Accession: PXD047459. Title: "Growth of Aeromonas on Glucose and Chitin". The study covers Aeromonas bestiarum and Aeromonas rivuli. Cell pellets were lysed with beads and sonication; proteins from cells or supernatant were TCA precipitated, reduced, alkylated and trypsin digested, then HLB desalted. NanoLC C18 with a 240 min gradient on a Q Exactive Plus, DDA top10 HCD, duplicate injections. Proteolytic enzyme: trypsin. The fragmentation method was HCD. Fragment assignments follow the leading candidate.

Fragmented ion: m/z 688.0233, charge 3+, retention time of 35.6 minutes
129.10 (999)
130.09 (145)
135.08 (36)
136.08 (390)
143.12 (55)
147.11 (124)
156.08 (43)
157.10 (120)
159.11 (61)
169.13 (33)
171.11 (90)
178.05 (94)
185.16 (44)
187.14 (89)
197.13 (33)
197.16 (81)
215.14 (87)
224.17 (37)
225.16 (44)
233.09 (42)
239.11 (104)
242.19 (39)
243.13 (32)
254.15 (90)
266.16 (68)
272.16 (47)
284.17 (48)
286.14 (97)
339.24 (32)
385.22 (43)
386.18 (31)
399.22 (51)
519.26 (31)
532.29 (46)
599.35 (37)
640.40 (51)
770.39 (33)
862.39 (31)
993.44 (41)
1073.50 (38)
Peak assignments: y1 147.11; y2 284.17; y3 385.22; y4 532.29; y6 770.39; y9 1073.50; b2 242.19; b6 640.40; y1-H2O 129.10; y1-NH3 130.09; y2-H2O 266.16; b2-H2O 224.17; b2-NH3 225.16; internal GVE 286.14; internal THF 386.18; internal LGVE 399.22; Imm-Y 136.08
Leading candidate: KLGVEIYSVSTDTHFTHK, probability 90%
Modified residues: none; Molecular formula: C93H144N24O29; Share of listed intensity explained: 63%; Backbone bonds with an ion: 8 of 17; Order not fixed by the main ion series: K1-L2, G3-I6, Y7-V9, S10-D12, T13-H14